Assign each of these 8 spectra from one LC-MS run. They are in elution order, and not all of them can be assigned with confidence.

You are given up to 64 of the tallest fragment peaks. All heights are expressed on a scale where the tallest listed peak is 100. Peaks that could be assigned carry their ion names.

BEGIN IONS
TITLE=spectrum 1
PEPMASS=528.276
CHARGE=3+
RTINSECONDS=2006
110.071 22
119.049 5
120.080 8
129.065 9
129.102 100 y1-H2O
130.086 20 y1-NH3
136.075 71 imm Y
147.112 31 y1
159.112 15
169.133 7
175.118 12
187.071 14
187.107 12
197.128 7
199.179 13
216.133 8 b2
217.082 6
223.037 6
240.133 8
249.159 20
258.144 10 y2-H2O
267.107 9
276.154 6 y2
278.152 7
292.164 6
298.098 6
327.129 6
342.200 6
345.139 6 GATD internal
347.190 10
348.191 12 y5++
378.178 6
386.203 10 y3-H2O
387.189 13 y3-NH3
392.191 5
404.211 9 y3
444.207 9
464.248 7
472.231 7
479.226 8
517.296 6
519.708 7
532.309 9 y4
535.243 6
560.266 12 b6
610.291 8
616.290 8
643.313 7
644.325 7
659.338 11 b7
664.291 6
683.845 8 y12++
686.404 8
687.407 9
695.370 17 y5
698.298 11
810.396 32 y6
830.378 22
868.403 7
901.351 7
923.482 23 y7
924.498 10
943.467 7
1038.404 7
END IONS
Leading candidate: SKGATDVIDYKQEK picked at isotope +1 - 99%
Modifications: none
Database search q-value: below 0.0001
Precursor neutral mass: 1581.806 Da (M+1 peak)
Residues the ladder does not order: S1-K2, G3-D6

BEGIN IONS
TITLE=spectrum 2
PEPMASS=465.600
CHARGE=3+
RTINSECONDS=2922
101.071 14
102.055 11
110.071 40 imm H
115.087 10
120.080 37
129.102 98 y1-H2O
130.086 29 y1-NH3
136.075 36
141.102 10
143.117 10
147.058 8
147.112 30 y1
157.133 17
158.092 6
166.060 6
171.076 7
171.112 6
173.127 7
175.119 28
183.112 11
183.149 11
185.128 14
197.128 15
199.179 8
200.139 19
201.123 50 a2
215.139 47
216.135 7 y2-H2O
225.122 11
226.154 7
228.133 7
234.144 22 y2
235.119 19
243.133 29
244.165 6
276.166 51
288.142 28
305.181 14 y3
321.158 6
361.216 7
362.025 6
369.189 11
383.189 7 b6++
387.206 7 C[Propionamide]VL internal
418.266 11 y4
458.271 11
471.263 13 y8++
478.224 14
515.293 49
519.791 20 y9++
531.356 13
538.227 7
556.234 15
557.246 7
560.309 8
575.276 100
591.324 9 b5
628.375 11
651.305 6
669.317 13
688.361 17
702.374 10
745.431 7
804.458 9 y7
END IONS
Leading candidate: DLKPHC[Propionamide]VLLASK - 90%
Modifications: propionamide on C6
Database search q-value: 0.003
Precursor neutral mass: 1393.778 Da
Residues the ladder does not order: D1-K3, V7-L8

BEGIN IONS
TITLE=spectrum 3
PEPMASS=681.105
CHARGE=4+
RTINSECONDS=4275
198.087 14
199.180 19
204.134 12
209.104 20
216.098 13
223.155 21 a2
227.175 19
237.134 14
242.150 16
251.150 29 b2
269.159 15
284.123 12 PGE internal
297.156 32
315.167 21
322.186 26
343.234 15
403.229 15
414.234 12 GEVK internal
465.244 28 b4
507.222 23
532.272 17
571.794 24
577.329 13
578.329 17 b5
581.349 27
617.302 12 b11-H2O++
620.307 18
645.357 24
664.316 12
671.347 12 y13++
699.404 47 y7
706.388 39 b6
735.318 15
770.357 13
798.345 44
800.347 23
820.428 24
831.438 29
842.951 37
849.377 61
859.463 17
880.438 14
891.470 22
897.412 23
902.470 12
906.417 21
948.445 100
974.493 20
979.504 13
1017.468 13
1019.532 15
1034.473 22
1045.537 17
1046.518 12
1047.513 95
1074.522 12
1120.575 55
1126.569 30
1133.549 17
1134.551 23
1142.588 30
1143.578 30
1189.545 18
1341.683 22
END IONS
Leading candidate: HLVDLQMEGEVKPSESKNPGEGIVK picked at isotope +1 - 90%
Modifications: none
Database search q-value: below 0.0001
Precursor neutral mass: 2720.391 Da (M+1 peak)
Residues the ladder does not order: H1-L2, V3-D4, M7-K12, P13-N18, P19-K25

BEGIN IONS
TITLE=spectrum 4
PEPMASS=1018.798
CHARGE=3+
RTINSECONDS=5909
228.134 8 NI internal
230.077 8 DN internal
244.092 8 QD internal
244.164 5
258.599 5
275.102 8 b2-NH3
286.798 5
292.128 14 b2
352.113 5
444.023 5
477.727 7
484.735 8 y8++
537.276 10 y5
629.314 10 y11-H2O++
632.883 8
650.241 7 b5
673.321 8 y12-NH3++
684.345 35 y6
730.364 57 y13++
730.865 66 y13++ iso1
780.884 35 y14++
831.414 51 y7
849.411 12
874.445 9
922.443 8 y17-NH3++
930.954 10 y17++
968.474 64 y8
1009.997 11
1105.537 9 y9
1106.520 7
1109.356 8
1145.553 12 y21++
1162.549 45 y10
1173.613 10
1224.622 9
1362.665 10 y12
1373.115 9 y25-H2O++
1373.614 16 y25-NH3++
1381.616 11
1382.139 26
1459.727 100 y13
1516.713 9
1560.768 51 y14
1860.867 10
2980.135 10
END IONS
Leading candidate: YQDNEDSN[Deamidated]NINSVTPSIGHHFFGTFGR - 40% or YQDNEDSNN[Deamidated]INSVTPSIGHHFFGTFGR - 35% or YQDNEDSNNINSVTPSIGHHFFGTFGR picked at isotope +1 - 5% or YQDNEDSNNIN[Deamidated]SVTPSIGHHFFGTFGR - 5%
Precursor neutral mass: 3053.372 Da

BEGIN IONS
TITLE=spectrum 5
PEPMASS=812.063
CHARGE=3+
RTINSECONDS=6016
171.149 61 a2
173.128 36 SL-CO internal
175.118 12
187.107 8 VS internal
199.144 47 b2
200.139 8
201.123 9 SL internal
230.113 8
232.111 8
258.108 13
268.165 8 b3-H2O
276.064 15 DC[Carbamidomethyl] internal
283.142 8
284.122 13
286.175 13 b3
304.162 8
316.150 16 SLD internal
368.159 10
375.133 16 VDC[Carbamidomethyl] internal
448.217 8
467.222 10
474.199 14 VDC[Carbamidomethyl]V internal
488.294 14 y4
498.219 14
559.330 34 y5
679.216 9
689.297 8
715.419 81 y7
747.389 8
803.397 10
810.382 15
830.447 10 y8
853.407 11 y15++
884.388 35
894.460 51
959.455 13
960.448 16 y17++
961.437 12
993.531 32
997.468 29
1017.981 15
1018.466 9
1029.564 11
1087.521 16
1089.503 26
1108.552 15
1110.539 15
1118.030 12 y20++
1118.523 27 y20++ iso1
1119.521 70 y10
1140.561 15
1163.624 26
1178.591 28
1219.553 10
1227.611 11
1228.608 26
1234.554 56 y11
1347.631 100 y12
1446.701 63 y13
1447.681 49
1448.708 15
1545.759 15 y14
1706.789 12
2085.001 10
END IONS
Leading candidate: VVSLDVDC[Carbamidomethyl]VVLDC[Carbamidomethyl]EDGVAANRK picked at isotope +1 - 99%
Modifications: carbamidomethylation on C8 and carbamidomethylation on C13
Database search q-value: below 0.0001
Precursor neutral mass: 2433.167 Da (M+1 peak)
Residues the ladder does not order: L4-D5, V6-D7, C13-E14, G16-V17, A19-K22

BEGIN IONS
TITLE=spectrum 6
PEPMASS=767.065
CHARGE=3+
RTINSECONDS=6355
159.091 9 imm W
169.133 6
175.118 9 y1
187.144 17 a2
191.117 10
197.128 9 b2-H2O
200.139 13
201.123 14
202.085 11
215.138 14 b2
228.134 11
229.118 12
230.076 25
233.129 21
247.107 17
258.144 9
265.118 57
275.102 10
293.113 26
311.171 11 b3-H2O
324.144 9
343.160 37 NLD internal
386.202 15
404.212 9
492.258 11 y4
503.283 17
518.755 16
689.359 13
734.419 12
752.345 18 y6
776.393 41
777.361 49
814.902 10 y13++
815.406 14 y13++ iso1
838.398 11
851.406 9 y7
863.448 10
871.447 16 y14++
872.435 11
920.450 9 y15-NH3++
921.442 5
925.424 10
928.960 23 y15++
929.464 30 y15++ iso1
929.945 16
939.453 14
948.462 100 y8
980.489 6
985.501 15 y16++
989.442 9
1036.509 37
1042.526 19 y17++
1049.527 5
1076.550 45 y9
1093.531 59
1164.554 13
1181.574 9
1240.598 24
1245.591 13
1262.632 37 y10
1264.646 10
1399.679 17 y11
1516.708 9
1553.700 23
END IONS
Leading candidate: LTNLDLTQHWKPVMEVMSR picked at isotope +1 - 99%
Modifications: none
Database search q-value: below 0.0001
Precursor neutral mass: 2298.173 Da (M+1 peak)
Residues the ladder does not order: L1-T2, T7-Q8, M14-E15, V16-S18

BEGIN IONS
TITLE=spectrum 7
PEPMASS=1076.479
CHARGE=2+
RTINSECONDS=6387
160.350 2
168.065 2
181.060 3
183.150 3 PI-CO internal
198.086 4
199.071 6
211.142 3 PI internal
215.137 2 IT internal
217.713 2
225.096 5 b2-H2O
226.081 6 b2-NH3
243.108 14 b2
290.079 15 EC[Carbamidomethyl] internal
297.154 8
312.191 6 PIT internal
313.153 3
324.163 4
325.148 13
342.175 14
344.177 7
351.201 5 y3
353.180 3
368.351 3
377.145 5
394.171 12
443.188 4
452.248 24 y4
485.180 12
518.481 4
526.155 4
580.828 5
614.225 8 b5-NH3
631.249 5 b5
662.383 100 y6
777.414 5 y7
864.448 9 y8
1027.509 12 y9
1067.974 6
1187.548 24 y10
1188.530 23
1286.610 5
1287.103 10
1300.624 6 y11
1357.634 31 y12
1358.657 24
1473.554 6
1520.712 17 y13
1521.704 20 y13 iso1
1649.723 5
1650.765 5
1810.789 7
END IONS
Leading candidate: QNEC[Carbamidomethyl]VYGLC[Carbamidomethyl]YSDPITGFK picked at isotope +1 - 99%
Modifications: carbamidomethylation on C4 and carbamidomethylation on C9
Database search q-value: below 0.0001
Precursor neutral mass: 2150.943 Da (M+1 peak)
Residues the ladder does not order: Q1-N2, E3-V5, P13-I14, G16-K18

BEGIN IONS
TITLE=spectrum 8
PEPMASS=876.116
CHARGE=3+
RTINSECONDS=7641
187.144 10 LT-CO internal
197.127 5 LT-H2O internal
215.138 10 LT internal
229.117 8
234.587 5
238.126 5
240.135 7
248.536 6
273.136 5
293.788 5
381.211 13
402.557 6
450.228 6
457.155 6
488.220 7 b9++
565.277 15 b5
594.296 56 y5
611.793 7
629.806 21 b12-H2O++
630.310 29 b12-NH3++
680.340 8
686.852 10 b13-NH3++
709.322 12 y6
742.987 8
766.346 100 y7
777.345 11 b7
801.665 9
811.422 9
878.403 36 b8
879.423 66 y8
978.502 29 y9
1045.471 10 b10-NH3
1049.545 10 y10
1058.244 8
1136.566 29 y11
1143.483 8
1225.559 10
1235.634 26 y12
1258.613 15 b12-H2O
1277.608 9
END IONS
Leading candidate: YRGSTPDTPSLTIVSAVLGDAGQYR picked at isotope +2 - 99%
Modifications: none
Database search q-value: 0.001
Precursor neutral mass: 2625.326 Da (M+2 peak)
Residues the ladder does not order: Y1-T5, P6-D7, S10-I13, A21-R25

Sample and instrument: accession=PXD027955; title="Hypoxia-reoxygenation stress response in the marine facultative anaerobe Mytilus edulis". Species: Mytilus edulis. Sample conditions: material: digestive gland mitochondria; extract: phosphoprotein enrichment; treatment: hypoxia-reoxygenation (10 min anoxia, 15 min reoxygenation). Cleavage enzyme: trypsin. Measured on Q Exactive.